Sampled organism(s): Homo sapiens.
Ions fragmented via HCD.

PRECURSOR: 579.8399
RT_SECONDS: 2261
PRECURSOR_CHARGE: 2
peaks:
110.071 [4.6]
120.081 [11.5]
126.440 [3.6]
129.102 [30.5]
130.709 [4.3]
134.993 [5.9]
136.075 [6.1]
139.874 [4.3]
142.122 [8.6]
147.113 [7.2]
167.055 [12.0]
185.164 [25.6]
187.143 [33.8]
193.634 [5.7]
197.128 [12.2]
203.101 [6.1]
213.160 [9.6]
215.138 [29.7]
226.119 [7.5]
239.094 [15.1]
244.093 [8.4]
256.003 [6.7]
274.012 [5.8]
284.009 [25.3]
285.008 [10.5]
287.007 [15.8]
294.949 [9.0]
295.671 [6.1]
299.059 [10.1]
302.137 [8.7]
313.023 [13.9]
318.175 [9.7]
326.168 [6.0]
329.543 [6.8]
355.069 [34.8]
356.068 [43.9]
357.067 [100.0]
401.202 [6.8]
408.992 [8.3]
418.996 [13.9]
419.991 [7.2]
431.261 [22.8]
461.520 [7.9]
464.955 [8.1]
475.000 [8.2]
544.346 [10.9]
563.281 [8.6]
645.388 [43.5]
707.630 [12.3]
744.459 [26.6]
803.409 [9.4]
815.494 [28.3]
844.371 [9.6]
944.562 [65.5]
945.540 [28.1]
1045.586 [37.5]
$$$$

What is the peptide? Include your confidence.
ITEAVTILGNK
Probability correct: 0.99

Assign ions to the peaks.
147.113 (y1), 318.175 (y3), 431.261 (y4), 544.346 (y5), 645.388 (y6), 744.459 (y7), 815.494 (y8), 1045.586 (y10), 215.138 (b2), 129.102 (y1-H2O), 197.128 (b2-H2O), 326.168 (b3-H2O), 187.143 (a2), 401.202 (int(TEAV))

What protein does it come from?
Uncharacterized protein C8orf74 (C8orf74, Q6P047), residues 84 to 94.